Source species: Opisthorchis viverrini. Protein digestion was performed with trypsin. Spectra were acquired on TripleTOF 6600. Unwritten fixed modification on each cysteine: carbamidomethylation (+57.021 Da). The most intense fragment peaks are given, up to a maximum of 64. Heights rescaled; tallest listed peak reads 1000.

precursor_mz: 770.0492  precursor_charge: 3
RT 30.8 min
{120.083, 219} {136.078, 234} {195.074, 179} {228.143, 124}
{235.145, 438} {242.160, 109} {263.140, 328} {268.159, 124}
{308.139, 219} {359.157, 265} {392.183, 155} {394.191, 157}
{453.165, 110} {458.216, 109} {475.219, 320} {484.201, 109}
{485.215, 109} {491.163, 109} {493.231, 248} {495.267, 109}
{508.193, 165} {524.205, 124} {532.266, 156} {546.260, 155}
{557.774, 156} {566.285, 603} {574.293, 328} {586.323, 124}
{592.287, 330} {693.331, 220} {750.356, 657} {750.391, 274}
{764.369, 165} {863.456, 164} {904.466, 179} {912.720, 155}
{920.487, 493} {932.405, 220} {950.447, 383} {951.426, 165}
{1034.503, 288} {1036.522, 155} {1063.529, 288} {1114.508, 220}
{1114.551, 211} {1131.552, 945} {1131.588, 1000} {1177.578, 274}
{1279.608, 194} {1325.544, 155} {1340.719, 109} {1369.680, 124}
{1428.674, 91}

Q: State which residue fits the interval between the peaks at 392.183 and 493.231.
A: The residue mass of threonine (T) is 101.048, which matches the gap of 101.048.

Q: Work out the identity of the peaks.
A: 136.078 is imm(Y), 235.145 is a2, 263.140 is b2, 359.157 is int TEQ, 392.183 is b3, 475.219 is b4-H2O, 493.231 is b4, 557.774 is y10-NH3++, 566.285 is y10++, 574.293 is b5-H2O, 592.287 is b5, 693.331 is y5, 750.356 is y6, 764.369 is precursor-NH3+++, 863.456 is y7, 920.487 is y8, 950.447 is b8, 1034.503 is y9, 1063.529 is b9, 1114.551 is y10-NH3, 1131.552 is y10, 1177.578 is b10, 1428.674 is b13-NH3

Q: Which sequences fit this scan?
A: VYETVTEQLNPNGIGCCLLK (confidence 0.99)